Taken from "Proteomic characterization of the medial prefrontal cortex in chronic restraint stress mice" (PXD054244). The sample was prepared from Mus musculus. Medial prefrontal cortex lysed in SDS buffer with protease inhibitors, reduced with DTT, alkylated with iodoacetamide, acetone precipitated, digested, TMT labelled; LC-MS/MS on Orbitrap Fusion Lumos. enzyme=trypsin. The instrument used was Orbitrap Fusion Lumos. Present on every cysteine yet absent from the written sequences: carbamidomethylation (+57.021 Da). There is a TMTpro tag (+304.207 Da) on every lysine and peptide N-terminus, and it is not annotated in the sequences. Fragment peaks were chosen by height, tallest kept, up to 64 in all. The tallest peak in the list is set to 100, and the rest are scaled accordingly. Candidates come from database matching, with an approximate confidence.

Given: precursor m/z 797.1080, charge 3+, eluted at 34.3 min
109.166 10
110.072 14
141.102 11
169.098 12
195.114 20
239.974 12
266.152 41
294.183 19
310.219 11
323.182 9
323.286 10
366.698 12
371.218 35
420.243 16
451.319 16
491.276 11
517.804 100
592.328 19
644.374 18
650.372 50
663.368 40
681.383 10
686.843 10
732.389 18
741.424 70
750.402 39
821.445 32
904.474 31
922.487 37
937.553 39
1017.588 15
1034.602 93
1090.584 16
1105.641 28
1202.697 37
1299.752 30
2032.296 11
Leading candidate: DATASATPAPPAPPVPPVSSVR - 0.99
Theoretical neutral mass: 2388.2974 Da | Source protein: Junction-mediating and regulatory protein (Jmy, A0A0R4J0V4) | Location: 151-172 | Organism: Mus musculus | Precursor neutral mass: 2388.302 Da | Residues whose order the peaks leave open: P8-A9, P14-V15, P17-R22
Fragment assignments: 644.374 (y6) | 741.424 (y7) | 371.218 (y7 2+) | 937.553 (y9) | 1034.602 (y10) | 517.804 (y10 2+) | 1105.641 (y11) | 1202.697 (y12) | 1299.752 (y13) | 650.372 (y13 2+) | 420.243 (b1) | 491.276 (b2) | 592.328 (b3) | 663.368 (b4) | 750.402 (b5) | 821.445 (b6) | 922.487 (b7) | 1090.584 (b9) | 1017.588 (y10-NH3) | 732.389 (b5-H2O) | 904.474 (b7-H2O) | 141.102 (internal PA-CO) | 169.098 (internal PA) | 195.114 (internal PP) | 266.152 (internal PAP) | 294.183 (internal PPV)